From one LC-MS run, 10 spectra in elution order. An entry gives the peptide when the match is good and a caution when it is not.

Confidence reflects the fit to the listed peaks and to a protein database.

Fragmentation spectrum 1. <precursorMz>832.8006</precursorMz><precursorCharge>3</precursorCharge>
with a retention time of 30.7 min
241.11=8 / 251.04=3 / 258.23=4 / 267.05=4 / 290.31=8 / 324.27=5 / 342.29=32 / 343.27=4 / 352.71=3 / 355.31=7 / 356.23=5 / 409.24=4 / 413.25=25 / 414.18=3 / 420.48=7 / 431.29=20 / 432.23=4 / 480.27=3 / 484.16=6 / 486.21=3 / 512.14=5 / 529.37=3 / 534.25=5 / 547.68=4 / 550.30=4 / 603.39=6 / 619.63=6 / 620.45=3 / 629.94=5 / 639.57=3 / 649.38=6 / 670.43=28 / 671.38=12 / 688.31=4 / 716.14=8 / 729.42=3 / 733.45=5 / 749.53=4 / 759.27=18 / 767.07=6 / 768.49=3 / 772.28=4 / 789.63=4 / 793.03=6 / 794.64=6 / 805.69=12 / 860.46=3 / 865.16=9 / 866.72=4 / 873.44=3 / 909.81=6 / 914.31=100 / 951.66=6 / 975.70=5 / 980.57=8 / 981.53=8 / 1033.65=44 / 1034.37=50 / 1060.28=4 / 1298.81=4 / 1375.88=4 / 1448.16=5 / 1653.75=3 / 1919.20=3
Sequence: (+42.01)-SETAPAAPAAAPPAEK(+304.21)APAK(+304.21) - 90%
Modifications: acetylation on the N-terminus, an iTRAQ 8-plex tag on K16 and an iTRAQ 8-plex tag on K20; Chemical formula: C97[13C]14H182N28[15N]2O34; Order not fixed by the main ion series: S1-A4, P5-A7, P8-A10, P12-A17, P18-K20
Peak annotations:
241.11=8 b2-H2O / 251.04=3 n/a / 258.23=4 n/a / 267.05=4 n/a / 290.31=8 n/a / 324.27=5 n/a / 342.29=32 b3-H2O / 343.27=4 n/a / 352.71=3 n/a / 355.31=7 n/a / 356.23=5 n/a / 409.24=4 n/a / 413.25=25 b4-H2O / 414.18=3 b4-H2O+i / 420.48=7 n/a / 431.29=20 b4 / 432.23=4 b4+i / 480.27=3 n/a / 484.16=6 n/a / 486.21=3 n/a / 512.14=5 n/a / 529.37=3 n/a / 534.25=5 n/a / 547.68=4 n/a / 550.30=4 n/a / 603.39=6 n/a / 619.63=6 y3 / 620.45=3 y3+i / 629.94=5 n/a / 639.57=3 n/a / 649.38=6 n/a / 670.43=28 b7 / 671.38=12 b7+i / 688.31=4 n/a / 716.14=8 n/a / 729.42=3 n/a / 733.45=5 n/a / 749.53=4 b8-H2O / 759.27=18 y9(2+) / 767.07=6 n/a / 768.49=3 n/a / 772.28=4 n/a / 789.63=4 n/a / 793.03=6 n/a / 794.64=6 y10(2+) / 805.69=12 n/a / 860.46=3 n/a / 865.16=9 n/a / 866.72=4 n/a / 873.44=3 n/a / 909.81=6 n/a / 914.31=100 y13(2+) / 951.66=6 n/a / 975.70=5 n/a / 980.57=8 b11 / 981.53=8 n/a / 1033.65=44 y16(2+) / 1034.37=50 n/a / 1060.28=4 y17-H2O(2+) / 1298.81=4 n/a / 1375.88=4 n/a / 1448.16=5 n/a / 1653.75=3 n/a / 1919.20=3 n/a

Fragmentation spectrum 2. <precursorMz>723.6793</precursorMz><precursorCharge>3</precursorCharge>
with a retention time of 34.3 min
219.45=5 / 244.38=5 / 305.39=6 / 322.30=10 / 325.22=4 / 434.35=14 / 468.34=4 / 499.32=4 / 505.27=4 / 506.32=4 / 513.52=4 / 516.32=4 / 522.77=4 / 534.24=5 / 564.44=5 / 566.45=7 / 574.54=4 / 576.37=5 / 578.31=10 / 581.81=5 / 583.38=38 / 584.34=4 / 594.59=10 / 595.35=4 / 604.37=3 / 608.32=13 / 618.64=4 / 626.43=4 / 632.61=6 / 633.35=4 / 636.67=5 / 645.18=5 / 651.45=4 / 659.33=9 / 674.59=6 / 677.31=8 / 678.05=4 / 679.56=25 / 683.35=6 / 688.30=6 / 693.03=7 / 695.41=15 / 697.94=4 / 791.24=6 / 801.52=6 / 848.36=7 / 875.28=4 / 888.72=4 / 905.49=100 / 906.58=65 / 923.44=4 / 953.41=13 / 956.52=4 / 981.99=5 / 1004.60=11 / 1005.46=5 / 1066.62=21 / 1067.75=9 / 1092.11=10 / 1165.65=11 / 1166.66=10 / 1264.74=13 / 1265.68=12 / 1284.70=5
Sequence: (+304.21)-M(+15.99)AEGDELVVPETSDNSR - 90%
Modifications: an iTRAQ 8-plex tag on the N-terminus and oxidation on M1; Chemical formula: C81[13C]7H145N24[15N]O36S; Order not fixed by the main ion series: M1-E6, P10-E11, S13-R17
Peak annotations:
219.45=5 n/a / 244.38=5 n/a / 305.39=6 n/a / 322.30=10 n/a / 325.22=4 n/a / 434.35=14 n/a / 468.34=4 n/a / 499.32=4 n/a / 505.27=4 b2-H2O / 506.32=4 n/a / 513.52=4 n/a / 516.32=4 n/a / 522.77=4 n/a / 534.24=5 n/a / 564.44=5 n/a / 566.45=7 n/a / 574.54=4 n/a / 576.37=5 n/a / 578.31=10 y5 / 581.81=5 n/a / 583.38=38 b8(2+) / 584.34=4 n/a / 594.59=10 n/a / 595.35=4 n/a / 604.37=3 n/a / 608.32=13 n/a / 618.64=4 n/a / 626.43=4 n/a / 632.61=6 n/a / 633.35=4 n/a / 636.67=5 n/a / 645.18=5 n/a / 651.45=4 n/a / 659.33=9 n/a / 674.59=6 n/a / 677.31=8 n/a / 678.05=4 n/a / 679.56=25 y6 / 683.35=6 n/a / 688.30=6 n/a / 693.03=7 n/a / 695.41=15 n/a / 697.94=4 n/a / 791.24=6 n/a / 801.52=6 n/a / 848.36=7 n/a / 875.28=4 n/a / 888.72=4 n/a / 905.49=100 y8 / 906.58=65 y8+i / 923.44=4 n/a / 953.41=13 b6 / 956.52=4 n/a / 981.99=5 n/a / 1004.60=11 y9 / 1005.46=5 y9+i / 1066.62=21 b7 / 1067.75=9 b7+i / 1092.11=10 n/a / 1165.65=11 b8 / 1166.66=10 b8+i / 1264.74=13 b9 / 1265.68=12 b9+i / 1284.70=5 n/a

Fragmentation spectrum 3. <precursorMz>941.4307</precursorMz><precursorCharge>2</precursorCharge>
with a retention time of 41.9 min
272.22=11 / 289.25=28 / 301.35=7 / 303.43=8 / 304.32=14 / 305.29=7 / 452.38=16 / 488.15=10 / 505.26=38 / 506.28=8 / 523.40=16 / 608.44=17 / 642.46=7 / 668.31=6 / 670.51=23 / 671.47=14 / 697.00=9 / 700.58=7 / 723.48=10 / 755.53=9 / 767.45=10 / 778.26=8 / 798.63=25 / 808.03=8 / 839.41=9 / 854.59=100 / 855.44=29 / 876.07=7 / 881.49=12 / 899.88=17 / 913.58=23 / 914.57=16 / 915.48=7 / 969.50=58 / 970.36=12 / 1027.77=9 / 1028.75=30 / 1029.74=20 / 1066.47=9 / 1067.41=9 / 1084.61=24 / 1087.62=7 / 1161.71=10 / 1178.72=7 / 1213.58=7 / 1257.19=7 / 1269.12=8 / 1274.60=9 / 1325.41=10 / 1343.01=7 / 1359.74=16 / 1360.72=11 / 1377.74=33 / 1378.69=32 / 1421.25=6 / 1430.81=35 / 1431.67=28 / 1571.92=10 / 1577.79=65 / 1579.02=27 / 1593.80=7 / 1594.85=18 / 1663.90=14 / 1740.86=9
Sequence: (+304.21)-FAFQDDSFDSENR - 99%
Modifications: an iTRAQ 8-plex tag on the N-terminus; Chemical formula: C75[13C]7H116N21[15N]O29; Order not fixed by the main ion series: F8-D9, S10-E11, N12-R13
Peak annotations:
272.22=11 y2-NH3 / 289.25=28 y2 / 301.35=7 n/a / 303.43=8 n/a / 304.32=14 n/a / 305.29=7 n/a / 452.38=16 b1 / 488.15=10 n/a / 505.26=38 y4 / 506.28=8 y4+i / 523.40=16 b2 / 608.44=17 n/a / 642.46=7 a3 / 668.31=6 n/a / 670.51=23 b3 / 671.47=14 n/a / 697.00=9 n/a / 700.58=7 n/a / 723.48=10 n/a / 755.53=9 n/a / 767.45=10 y6 / 778.26=8 n/a / 798.63=25 b4 / 808.03=8 n/a / 839.41=9 n/a / 854.59=100 y7 / 855.44=29 y7+i / 876.07=7 n/a / 881.49=12 n/a / 899.88=17 n/a / 913.58=23 b5 / 914.57=16 b5+i / 915.48=7 n/a / 969.50=58 y8 / 970.36=12 y8+i / 1027.77=9 n/a / 1028.75=30 b6 / 1029.74=20 b6+i / 1066.47=9 y9-H2O / 1067.41=9 n/a / 1084.61=24 y9 / 1087.62=7 a7 / 1161.71=10 n/a / 1178.72=7 n/a / 1213.58=7 n/a / 1257.19=7 n/a / 1269.12=8 n/a / 1274.60=9 n/a / 1325.41=10 n/a / 1343.01=7 n/a / 1359.74=16 y11 or b9-H2O / 1360.72=11 n/a / 1377.74=33 b9 / 1378.69=32 b9+i / 1421.25=6 n/a / 1430.81=35 y12 / 1431.67=28 y12+i / 1571.92=10 n/a / 1577.79=65 n/a / 1579.02=27 n/a / 1593.80=7 b11 / 1594.85=18 n/a / 1663.90=14 n/a / 1740.86=9 n/a

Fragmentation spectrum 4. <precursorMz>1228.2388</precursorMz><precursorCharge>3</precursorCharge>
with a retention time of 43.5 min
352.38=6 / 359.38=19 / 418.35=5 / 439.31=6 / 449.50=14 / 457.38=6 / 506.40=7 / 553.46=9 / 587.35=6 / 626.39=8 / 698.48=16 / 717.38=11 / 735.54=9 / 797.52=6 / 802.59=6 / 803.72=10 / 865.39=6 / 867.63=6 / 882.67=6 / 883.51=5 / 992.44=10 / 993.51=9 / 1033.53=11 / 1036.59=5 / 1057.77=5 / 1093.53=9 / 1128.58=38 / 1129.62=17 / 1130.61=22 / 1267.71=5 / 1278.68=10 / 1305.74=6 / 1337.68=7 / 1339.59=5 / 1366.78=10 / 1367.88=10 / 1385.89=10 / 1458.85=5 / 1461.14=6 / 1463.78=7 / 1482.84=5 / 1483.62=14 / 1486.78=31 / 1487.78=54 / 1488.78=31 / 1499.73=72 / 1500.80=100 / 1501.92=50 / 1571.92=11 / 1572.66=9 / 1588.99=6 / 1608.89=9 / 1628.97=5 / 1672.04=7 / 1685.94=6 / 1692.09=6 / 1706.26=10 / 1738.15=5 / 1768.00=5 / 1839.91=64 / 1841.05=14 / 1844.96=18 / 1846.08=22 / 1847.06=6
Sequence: (+304.21)-LYQSAGGM(+15.99)PGGM(+15.99)PGGFPGGGAPPSGGASSGPTIEEVD - 90%
Modifications: an iTRAQ 8-plex tag on the N-terminus, oxidation on M8 and oxidation on M12; Chemical formula: C150[13C]7H240N41[15N]O56S2; Order not fixed by the main ion series: Y2-A5, G6-M8, P9-G11, P13-F16, P17-A21, S24-A27, S28-G30, P31-D37
Peak annotations:
352.38=6 n/a / 359.38=19 n/a / 418.35=5 b1 / 439.31=6 n/a / 449.50=14 n/a / 457.38=6 n/a / 506.40=7 n/a / 553.46=9 a2 / 587.35=6 n/a / 626.39=8 n/a / 698.48=16 n/a / 717.38=11 n/a / 735.54=9 n/a / 797.52=6 n/a / 802.59=6 y7 / 803.72=10 n/a / 865.39=6 n/a / 867.63=6 b5 / 882.67=6 n/a / 883.51=5 n/a / 992.44=10 n/a / 993.51=9 n/a / 1033.53=11 y10 / 1036.59=5 n/a / 1057.77=5 n/a / 1093.53=9 n/a / 1128.58=38 b8 / 1129.62=17 b8+i / 1130.61=22 n/a / 1267.71=5 n/a / 1278.68=10 n/a / 1305.74=6 y14 / 1337.68=7 n/a / 1339.59=5 b11 / 1366.78=10 n/a / 1367.88=10 n/a / 1385.89=10 n/a / 1458.85=5 a12 / 1461.14=6 n/a / 1463.78=7 n/a / 1482.84=5 n/a / 1483.62=14 n/a / 1486.78=31 b12 / 1487.78=54 n/a / 1488.78=31 n/a / 1499.73=72 y16 / 1500.80=100 n/a / 1501.92=50 n/a / 1571.92=11 n/a / 1572.66=9 n/a / 1588.99=6 n/a / 1608.89=9 n/a / 1628.97=5 n/a / 1672.04=7 n/a / 1685.94=6 n/a / 1692.09=6 n/a / 1706.26=10 n/a / 1738.15=5 n/a / 1768.00=5 n/a / 1839.91=64 n/a / 1841.05=14 n/a / 1844.96=18 b16 / 1846.08=22 b16+i / 1847.06=6 n/a

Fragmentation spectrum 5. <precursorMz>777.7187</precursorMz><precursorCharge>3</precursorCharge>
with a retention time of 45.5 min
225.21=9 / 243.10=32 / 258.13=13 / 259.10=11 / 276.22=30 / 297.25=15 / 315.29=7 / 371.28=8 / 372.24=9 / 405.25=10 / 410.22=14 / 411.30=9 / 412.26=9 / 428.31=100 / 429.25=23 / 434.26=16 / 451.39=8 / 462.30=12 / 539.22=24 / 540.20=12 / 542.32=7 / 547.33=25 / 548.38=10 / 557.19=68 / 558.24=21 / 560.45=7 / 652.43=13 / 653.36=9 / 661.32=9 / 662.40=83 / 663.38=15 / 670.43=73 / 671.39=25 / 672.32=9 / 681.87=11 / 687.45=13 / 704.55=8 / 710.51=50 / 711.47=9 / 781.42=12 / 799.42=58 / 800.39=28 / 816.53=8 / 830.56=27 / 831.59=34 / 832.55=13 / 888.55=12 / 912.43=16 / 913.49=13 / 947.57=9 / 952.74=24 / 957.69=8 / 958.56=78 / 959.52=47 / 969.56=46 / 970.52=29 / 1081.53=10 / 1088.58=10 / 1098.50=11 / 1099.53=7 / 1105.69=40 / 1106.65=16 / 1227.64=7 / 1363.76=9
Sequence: (+304.21)-ELDPAQFQEGLELEGQSH - 99%
Modifications: an iTRAQ 8-plex tag on the N-terminus; Chemical formula: C94[13C]7H155N26[15N]O36; Order not fixed by the main ion series: P4-A5, S17-H18
Peak annotations:
225.21=9 y2-H2O / 243.10=32 y2 / 258.13=13 n/a / 259.10=11 n/a / 276.22=30 n/a / 297.25=15 n/a / 315.29=7 n/a / 371.28=8 y3 / 372.24=9 n/a / 405.25=10 n/a / 410.22=14 y4-H2O / 411.30=9 n/a / 412.26=9 n/a / 428.31=100 y4 / 429.25=23 y4+i / 434.26=16 b1 / 451.39=8 n/a / 462.30=12 n/a / 539.22=24 y5-H2O / 540.20=12 n/a / 542.32=7 n/a / 547.33=25 b2 / 548.38=10 b2+i / 557.19=68 y5 / 558.24=21 y5+i / 560.45=7 n/a / 652.43=13 y6-H2O / 653.36=9 n/a / 661.32=9 n/a / 662.40=83 b3 / 663.38=15 b3+i / 670.43=73 y6 / 671.39=25 y6+i / 672.32=9 n/a / 681.87=11 b9(2+) / 687.45=13 y12(2+) / 704.55=8 n/a / 710.51=50 b10(2+) / 711.47=9 n/a / 781.42=12 y7-H2O / 799.42=58 y7 / 800.39=28 y7+i / 816.53=8 n/a / 830.56=27 b5 / 831.59=34 b12(2+) / 832.55=13 n/a / 888.55=12 n/a / 912.43=16 y8 / 913.49=13 n/a / 947.57=9 n/a / 952.74=24 b14(2+) / 957.69=8 n/a / 958.56=78 b6 / 959.52=47 b6+i / 969.56=46 y9 / 970.52=29 y9+i / 1081.53=10 y10-NH3 / 1088.58=10 b17(2+) or b7-NH3 / 1098.50=11 y10 / 1099.53=7 y10+i / 1105.69=40 b7 / 1106.65=16 b7+i / 1227.64=7 n/a / 1363.76=9 n/a

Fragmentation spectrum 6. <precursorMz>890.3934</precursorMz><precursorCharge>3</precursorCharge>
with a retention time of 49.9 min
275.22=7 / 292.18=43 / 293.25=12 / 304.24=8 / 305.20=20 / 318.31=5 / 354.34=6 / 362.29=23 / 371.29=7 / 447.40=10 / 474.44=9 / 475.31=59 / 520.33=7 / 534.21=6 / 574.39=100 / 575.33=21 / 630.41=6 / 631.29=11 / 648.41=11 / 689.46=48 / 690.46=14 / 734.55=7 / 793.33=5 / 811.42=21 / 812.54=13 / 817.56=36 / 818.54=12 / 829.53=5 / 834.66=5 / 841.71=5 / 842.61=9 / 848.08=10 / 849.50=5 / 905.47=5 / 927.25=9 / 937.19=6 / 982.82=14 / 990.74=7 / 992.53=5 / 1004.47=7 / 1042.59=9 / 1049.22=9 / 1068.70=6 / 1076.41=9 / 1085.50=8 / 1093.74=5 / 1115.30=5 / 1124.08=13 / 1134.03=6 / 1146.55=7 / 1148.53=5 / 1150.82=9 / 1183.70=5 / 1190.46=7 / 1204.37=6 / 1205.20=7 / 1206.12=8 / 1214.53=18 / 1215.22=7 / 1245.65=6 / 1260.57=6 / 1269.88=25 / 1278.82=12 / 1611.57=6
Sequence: unknown

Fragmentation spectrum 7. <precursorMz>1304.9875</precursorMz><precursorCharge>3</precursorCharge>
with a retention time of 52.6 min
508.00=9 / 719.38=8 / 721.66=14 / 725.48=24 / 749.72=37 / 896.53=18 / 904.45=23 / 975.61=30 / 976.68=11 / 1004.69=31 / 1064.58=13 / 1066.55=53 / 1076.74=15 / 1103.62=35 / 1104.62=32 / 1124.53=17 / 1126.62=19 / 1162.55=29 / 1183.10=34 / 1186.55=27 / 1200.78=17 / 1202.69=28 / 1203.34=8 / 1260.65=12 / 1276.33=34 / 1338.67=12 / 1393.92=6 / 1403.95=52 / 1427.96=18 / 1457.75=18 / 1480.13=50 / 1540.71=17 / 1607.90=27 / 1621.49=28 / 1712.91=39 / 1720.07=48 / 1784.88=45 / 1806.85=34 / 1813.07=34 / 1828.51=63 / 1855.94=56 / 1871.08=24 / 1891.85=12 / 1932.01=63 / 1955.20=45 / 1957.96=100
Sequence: (+304.21)-ESQIELSALQSM(+15.99)M(+15.99)AVQEEELQVQAADLESLTR - 90%
Modifications: an iTRAQ 8-plex tag on the N-terminus, oxidation on M12 and oxidation on M13; Chemical formula: C156[13C]7H274N43[15N]O62S2; Order not fixed by the main ion series: E1-L6, S7-A8, L9-Q10, S11-M13, Q16-Q21, D26-R32
Peak annotations:
508.00=9 n/a / 719.38=8 n/a / 721.66=14 n/a / 725.48=24 n/a / 749.72=37 n/a / 896.53=18 n/a / 904.45=23 y8 / 975.61=30 y9 / 976.68=11 y9+i / 1004.69=31 b6 / 1064.58=13 n/a / 1066.55=53 n/a / 1076.74=15 n/a / 1103.62=35 y10 / 1104.62=32 n/a / 1124.53=17 n/a / 1126.62=19 n/a / 1162.55=29 b8 / 1183.10=34 n/a / 1186.55=27 n/a / 1200.78=17 n/a / 1202.69=28 y11 / 1203.34=8 y21-H2O(2+) / 1260.65=12 n/a / 1276.33=34 n/a / 1338.67=12 n/a / 1393.92=6 n/a / 1403.95=52 b10 / 1427.96=18 n/a / 1457.75=18 n/a / 1480.13=50 n/a / 1540.71=17 b25(2+) / 1607.90=27 n/a / 1621.49=28 n/a / 1712.91=39 n/a / 1720.07=48 n/a / 1784.88=45 b13 / 1806.85=34 n/a / 1813.07=34 n/a / 1828.51=63 n/a / 1855.94=56 b14 / 1871.08=24 n/a / 1891.85=12 n/a / 1932.01=63 n/a / 1955.20=45 b15 / 1957.96=100 n/a

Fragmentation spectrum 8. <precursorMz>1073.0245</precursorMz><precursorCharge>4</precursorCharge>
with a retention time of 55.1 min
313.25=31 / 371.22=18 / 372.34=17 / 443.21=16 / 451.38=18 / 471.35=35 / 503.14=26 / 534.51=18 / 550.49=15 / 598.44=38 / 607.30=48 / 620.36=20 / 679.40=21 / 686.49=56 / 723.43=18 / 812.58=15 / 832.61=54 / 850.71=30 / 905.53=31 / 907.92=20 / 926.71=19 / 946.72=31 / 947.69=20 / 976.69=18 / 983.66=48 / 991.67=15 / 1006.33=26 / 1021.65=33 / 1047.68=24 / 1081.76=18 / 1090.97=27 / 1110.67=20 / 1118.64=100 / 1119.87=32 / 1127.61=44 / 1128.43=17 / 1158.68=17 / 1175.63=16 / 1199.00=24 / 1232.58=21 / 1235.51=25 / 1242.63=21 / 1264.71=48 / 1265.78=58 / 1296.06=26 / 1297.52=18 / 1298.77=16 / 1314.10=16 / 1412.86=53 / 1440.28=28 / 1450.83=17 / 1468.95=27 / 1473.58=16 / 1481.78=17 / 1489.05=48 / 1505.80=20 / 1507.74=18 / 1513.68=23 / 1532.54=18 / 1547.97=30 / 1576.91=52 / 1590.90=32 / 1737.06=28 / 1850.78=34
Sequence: (+304.21)-GLNELDTAFM(+15.99)YC(+57.02)DGQSESILGSLGLGLGSGDC(+57.02)TVK(+304.21) - 90%
Modifications: an iTRAQ 8-plex tag on the N-terminus, oxidation on M10, carbamidomethylation on C12, carbamidomethylation on C32 and an iTRAQ 8-plex tag on K35; Chemical formula: C168[13C]14H294N46[15N]2O64S3; Order not fixed by the main ion series: G1-D6, Y11-G24, G26-L27, G28-S29, D31-T33
Peak annotations:
313.25=31 n/a / 371.22=18 n/a / 372.34=17 n/a / 443.21=16 n/a / 451.38=18 y1 / 471.35=35 n/a / 503.14=26 n/a / 534.51=18 n/a / 550.49=15 y2 / 598.44=38 n/a / 607.30=48 n/a / 620.36=20 n/a / 679.40=21 n/a / 686.49=56 n/a / 723.43=18 n/a / 812.58=15 n/a / 832.61=54 n/a / 850.71=30 n/a / 905.53=31 n/a / 907.92=20 n/a / 926.71=19 y5 / 946.72=31 b6 / 947.69=20 b6+i / 976.69=18 n/a / 983.66=48 y6 / 991.67=15 n/a / 1006.33=26 n/a / 1021.65=33 n/a / 1047.68=24 b7 / 1081.76=18 n/a / 1090.97=27 n/a / 1110.67=20 y8-NH3 / 1118.64=100 b8 / 1119.87=32 n/a / 1127.61=44 y8 / 1128.43=17 y8+i / 1158.68=17 n/a / 1175.63=16 n/a / 1199.00=24 n/a / 1232.58=21 n/a / 1235.51=25 n/a / 1242.63=21 n/a / 1264.71=48 n/a / 1265.78=58 b9 / 1296.06=26 n/a / 1297.52=18 y10 / 1298.77=16 n/a / 1314.10=16 n/a / 1412.86=53 b10 / 1440.28=28 b24(2+) / 1450.83=17 y12-NH3 / 1468.95=27 n/a / 1473.58=16 n/a / 1481.78=17 n/a / 1489.05=48 n/a / 1505.80=20 n/a / 1507.74=18 n/a / 1513.68=23 n/a / 1532.54=18 n/a / 1547.97=30 a11 / 1576.91=52 n/a / 1590.90=32 n/a / 1737.06=28 n/a / 1850.78=34 b13 or y32(2+)

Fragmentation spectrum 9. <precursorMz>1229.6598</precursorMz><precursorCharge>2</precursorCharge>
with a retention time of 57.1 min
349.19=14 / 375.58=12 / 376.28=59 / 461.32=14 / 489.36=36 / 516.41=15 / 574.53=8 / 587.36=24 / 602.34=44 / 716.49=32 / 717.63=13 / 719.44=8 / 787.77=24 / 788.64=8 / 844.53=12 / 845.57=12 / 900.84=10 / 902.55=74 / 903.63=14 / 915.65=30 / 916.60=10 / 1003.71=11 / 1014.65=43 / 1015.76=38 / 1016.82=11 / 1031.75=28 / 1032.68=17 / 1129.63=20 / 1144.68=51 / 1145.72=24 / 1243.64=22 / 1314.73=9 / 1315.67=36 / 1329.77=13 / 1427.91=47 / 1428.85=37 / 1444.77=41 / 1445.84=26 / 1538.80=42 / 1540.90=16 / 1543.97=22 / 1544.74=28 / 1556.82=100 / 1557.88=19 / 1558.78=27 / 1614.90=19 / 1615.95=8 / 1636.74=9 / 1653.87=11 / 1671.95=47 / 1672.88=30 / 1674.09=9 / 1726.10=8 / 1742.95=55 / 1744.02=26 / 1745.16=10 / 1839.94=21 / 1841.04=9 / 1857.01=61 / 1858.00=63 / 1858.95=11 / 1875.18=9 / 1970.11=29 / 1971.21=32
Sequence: (+304.21)-ALINADELANDVAGAEALLDR - 99%
Modifications: an iTRAQ 8-plex tag on the N-terminus; Chemical formula: C98[13C]7H176N29[15N]O37; Order not fixed by the main ion series: A5-D6, G14-E16, L18-R21
Peak annotations:
349.19=14 n/a / 375.58=12 n/a / 376.28=59 b1 / 461.32=14 a2 / 489.36=36 b2 / 516.41=15 y4 / 574.53=8 a3 / 587.36=24 y5 / 602.34=44 b3 / 716.49=32 y6 or b4 / 717.63=13 n/a / 719.44=8 n/a / 787.77=24 n/a / 788.64=8 n/a / 844.53=12 y8 / 845.57=12 n/a / 900.84=10 n/a / 902.55=74 b6 / 903.63=14 b6+i / 915.65=30 y9 / 916.60=10 y9+i / 1003.71=11 a7 / 1014.65=43 y10 / 1015.76=38 n/a / 1016.82=11 n/a / 1031.75=28 b7 / 1032.68=17 b7+i / 1129.63=20 y11 / 1144.68=51 b8 / 1145.72=24 b8+i / 1243.64=22 y12 / 1314.73=9 y13 / 1315.67=36 n/a / 1329.77=13 b10 / 1427.91=47 y14 / 1428.85=37 y14+i / 1444.77=41 b11 / 1445.84=26 b11+i / 1538.80=42 n/a / 1540.90=16 n/a / 1543.97=22 b12 / 1544.74=28 n/a / 1556.82=100 y15 / 1557.88=19 y15+i / 1558.78=27 n/a / 1614.90=19 b13 / 1615.95=8 b13+i / 1636.74=9 n/a / 1653.87=11 y16-H2O or b14-H2O / 1671.95=47 y16 or b14 / 1672.88=30 n/a / 1674.09=9 n/a / 1726.10=8 b15-NH3 / 1742.95=55 y17 / 1744.02=26 y17+i / 1745.16=10 n/a / 1839.94=21 y18-NH3 / 1841.04=9 y18-NH3+i / 1857.01=61 y18 / 1858.00=63 y18+i / 1858.95=11 n/a / 1875.18=9 n/a / 1970.11=29 y19 / 1971.21=32 y19+i

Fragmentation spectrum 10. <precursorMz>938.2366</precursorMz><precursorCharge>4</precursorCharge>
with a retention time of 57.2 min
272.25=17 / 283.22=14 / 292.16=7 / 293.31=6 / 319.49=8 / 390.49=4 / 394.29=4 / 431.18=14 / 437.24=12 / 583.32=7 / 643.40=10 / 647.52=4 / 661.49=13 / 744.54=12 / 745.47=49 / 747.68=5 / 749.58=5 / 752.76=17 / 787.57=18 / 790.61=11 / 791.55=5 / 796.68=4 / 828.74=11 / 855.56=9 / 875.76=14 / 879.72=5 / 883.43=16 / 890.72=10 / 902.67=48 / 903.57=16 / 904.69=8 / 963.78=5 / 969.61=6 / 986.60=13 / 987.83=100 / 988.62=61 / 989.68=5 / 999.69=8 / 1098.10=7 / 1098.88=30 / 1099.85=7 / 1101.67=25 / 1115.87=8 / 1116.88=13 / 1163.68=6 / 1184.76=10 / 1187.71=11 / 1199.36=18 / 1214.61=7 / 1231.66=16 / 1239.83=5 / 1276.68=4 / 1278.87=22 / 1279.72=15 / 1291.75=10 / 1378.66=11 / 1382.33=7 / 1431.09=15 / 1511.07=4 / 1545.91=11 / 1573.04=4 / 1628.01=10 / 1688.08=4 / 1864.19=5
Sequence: (+304.21)-EQVLQPVSAEM(+15.99)LELDIQEVYQPGSVLDFPR - 90%
Modifications: an iTRAQ 8-plex tag on the N-terminus and oxidation on M11; Chemical formula: C160[13C]7H265N40[15N]O54S; Order not fixed by the main ion series: E1-V3, L4-Q5, S8-V19, G23-V25, L26-F28, P29-R30
Peak annotations:
272.25=17 y2 / 283.22=14 n/a / 292.16=7 n/a / 293.31=6 n/a / 319.49=8 n/a / 390.49=4 n/a / 394.29=4 n/a / 431.18=14 n/a / 437.24=12 n/a / 583.32=7 n/a / 643.40=10 b3-H2O / 647.52=4 y5 / 661.49=13 b3 / 744.54=12 n/a / 745.47=49 n/a / 747.68=5 n/a / 749.58=5 n/a / 752.76=17 n/a / 787.57=18 n/a / 790.61=11 n/a / 791.55=5 n/a / 796.68=4 n/a / 828.74=11 n/a / 855.56=9 n/a / 875.76=14 n/a / 879.72=5 n/a / 883.43=16 n/a / 890.72=10 y8 / 902.67=48 b5 / 903.57=16 b5+i / 904.69=8 n/a / 963.78=5 n/a / 969.61=6 y9-H2O / 986.60=13 n/a / 987.83=100 y9 / 988.62=61 n/a / 989.68=5 n/a / 999.69=8 b6 / 1098.10=7 n/a / 1098.88=30 b7 / 1099.85=7 b7+i / 1101.67=25 n/a / 1115.87=8 y10 / 1116.88=13 n/a / 1163.68=6 n/a / 1184.76=10 n/a / 1187.71=11 n/a / 1199.36=18 n/a / 1214.61=7 n/a / 1231.66=16 n/a / 1239.83=5 b9-NH3 / 1276.68=4 n/a / 1278.87=22 y11 / 1279.72=15 y11+i / 1291.75=10 n/a / 1378.66=11 n/a / 1382.33=7 b21(2+) / 1431.09=15 b22(2+) / 1511.07=4 n/a / 1545.91=11 n/a / 1573.04=4 n/a / 1628.01=10 b12-H2O / 1688.08=4 n/a / 1864.19=5 n/a

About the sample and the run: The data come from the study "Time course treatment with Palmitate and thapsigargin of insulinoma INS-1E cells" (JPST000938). Species: Rattus rattus. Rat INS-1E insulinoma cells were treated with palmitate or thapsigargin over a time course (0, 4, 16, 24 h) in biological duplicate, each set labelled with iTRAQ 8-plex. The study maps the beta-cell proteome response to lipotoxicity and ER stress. The sample: material: INS-1E insulinoma cells; strain: INS-1E. Digestion protease: trypsin. Precursors were fragmented using CID; instrument: LTQ Orbitrap Velos. Fragment m/z values are accurate only to about 0.5.